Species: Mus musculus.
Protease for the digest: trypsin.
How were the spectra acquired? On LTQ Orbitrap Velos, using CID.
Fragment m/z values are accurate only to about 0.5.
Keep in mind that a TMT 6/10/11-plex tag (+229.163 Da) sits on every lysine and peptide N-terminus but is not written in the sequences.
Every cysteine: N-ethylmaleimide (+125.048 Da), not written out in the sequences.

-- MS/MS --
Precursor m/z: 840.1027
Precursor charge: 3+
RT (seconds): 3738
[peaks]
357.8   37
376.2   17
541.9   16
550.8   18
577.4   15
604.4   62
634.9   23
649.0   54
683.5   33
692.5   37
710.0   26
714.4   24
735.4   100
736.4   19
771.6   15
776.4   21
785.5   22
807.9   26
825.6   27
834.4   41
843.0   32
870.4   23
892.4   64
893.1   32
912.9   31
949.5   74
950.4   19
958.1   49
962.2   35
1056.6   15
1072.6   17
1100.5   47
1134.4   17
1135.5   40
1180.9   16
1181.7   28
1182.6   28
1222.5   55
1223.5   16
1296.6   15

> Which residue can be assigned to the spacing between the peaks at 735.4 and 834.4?
The match is valine (V): gap 99.0, residue mass 99.1.

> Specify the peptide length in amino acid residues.
17 residues long.

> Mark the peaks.
m/z 376.2: y1
m/z 604.4: y2
m/z 735.4: y3
m/z 834.4: y4
m/z 949.5: y5
m/z 1135.5: y6
m/z 1222.5: y7
m/z 710.0: y9^2
m/z 714.4: b4
m/z 357.8: b4^2
m/z 1100.5: b8
m/z 550.8: b8^2
m/z 1296.6: b10
m/z 649.0: b10^2
m/z 692.5: b11^2
m/z 785.5: b12^2
m/z 843.0: b13^2
m/z 892.4: b14^2
m/z 958.1: b15^2
m/z 541.9: b8-H2O^2
m/z 683.5: b11-H2O^2
m/z 776.4: b12-H2O^2
m/z 736.4: y3 M+1
m/z 950.4: y5 M+1
m/z 1223.5: y7 M+1

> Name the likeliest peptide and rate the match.
#1 NRVDTSPTPVSWDVMCK (0.99)